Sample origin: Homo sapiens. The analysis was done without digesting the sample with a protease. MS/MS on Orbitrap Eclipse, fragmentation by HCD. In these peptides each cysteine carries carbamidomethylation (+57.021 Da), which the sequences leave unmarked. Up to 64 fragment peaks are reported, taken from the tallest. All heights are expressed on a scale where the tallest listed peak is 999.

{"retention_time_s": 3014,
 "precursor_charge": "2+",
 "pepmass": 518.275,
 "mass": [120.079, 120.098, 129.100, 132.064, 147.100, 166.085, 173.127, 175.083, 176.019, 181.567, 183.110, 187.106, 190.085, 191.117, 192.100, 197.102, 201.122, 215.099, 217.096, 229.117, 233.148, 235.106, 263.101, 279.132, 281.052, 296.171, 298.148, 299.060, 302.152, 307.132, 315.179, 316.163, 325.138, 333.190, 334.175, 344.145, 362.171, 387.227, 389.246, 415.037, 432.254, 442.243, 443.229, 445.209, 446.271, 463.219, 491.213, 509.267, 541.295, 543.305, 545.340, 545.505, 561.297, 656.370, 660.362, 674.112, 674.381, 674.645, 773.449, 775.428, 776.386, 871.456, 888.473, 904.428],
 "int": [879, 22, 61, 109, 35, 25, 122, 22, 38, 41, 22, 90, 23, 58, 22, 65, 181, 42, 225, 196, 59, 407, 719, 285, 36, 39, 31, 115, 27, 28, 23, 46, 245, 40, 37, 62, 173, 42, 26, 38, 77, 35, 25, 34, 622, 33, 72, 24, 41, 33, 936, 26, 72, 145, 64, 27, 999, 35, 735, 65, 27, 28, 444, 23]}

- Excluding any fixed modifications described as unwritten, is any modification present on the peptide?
  No reportable modification.

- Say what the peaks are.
  233.148 is y2, 389.246 is y3, 446.271 is y4, 545.340 is y5, 674.381 is y6, 773.449 is y7, 387.227 is y7^2+, 888.473 is y8, 263.101 is b2, 362.171 is b3, 491.213 is b4, 656.370 is y6-H2O, 871.456 is y8-NH3, 235.106 is a2, 334.175 is a3, 463.219 is a4, 509.267 is precursor-H2O^2+, 201.122 is int(VE-CO), 229.117 is int(VE), 315.179 is int(GRT), 344.145 is int(DVE), 442.243 is int(EVGR), 120.079 is immonium F

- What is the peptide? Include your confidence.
    FDVEVGRTI - 99%

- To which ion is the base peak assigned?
  The annotation at m/z 674.381 is y6, which stands for the last 6 residues (EVGRTI), charge 1+.

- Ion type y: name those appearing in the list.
  y2, y3, y4, y5, y6, y7 and y8.